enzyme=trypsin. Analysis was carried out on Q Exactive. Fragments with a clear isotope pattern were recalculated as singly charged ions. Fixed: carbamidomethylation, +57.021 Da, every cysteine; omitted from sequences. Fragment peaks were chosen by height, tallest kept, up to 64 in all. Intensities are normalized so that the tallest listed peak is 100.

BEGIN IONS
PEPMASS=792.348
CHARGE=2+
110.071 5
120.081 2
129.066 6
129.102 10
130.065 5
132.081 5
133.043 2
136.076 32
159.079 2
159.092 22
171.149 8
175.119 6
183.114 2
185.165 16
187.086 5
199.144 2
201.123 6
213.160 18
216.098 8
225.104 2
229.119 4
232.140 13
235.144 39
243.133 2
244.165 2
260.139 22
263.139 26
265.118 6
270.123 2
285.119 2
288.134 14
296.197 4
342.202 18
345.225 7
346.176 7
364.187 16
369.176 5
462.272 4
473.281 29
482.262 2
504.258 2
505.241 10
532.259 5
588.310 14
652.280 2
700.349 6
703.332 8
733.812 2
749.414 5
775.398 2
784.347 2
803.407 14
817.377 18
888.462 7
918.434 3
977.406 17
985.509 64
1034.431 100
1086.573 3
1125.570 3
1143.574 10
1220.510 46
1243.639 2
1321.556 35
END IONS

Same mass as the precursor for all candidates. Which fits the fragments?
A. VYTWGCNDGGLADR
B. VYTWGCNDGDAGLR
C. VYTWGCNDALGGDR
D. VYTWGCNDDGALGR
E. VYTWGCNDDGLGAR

D fits best. The b and y ion matches total 10 for A, 11 for B, 10 for C, 13 for D and 11 for E.

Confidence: 99%
Labelled peaks: 175.119: y1 | 232.140: y2 | 345.225: y3 | 473.281: y5 | 588.310: y6 | 703.332: y7 | 817.377: y8 | 977.406: y9 | 1034.431: y10 | 1220.510: y11 | 1321.556: y12 | 263.139: b2 | 364.187: b3 | 652.280: y12-H2O++ | 733.812: y13-H2O++ | 346.176: b3-H2O | 532.259: b4-H2O | 235.144: a2 | 129.066: GA internal | 260.139: TW-CO internal | 265.118: YT internal | 270.123: TW-H2O internal | 288.134: TW internal | 133.043: imm C(cam) | 136.076: imm Y | 159.092: imm W